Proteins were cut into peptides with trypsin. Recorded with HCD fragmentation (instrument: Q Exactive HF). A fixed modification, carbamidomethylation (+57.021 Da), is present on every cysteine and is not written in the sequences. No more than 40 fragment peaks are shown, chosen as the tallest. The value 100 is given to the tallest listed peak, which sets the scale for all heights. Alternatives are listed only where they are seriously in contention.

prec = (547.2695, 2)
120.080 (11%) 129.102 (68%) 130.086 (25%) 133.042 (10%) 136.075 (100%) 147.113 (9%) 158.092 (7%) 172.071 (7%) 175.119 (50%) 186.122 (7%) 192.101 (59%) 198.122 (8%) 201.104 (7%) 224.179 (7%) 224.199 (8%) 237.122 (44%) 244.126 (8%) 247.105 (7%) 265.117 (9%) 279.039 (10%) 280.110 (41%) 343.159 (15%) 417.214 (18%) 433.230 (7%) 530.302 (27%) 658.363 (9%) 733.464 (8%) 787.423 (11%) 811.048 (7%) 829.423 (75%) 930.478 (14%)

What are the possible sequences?
  YTGNQIQNR: very strong, 99%

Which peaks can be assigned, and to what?
y1+ (175.119), y3+ (417.214), y4+ (530.302), y5+ (658.363), y7+ (829.423), y8+ (930.478), b2+ (265.117), y1-NH3+ (158.092), b2-H2O+ (247.105), a2+ (237.122), int(GN) (172.071), imm(Y) (136.075)

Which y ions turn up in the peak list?
y1, y3, y4, y5, y7 and y8.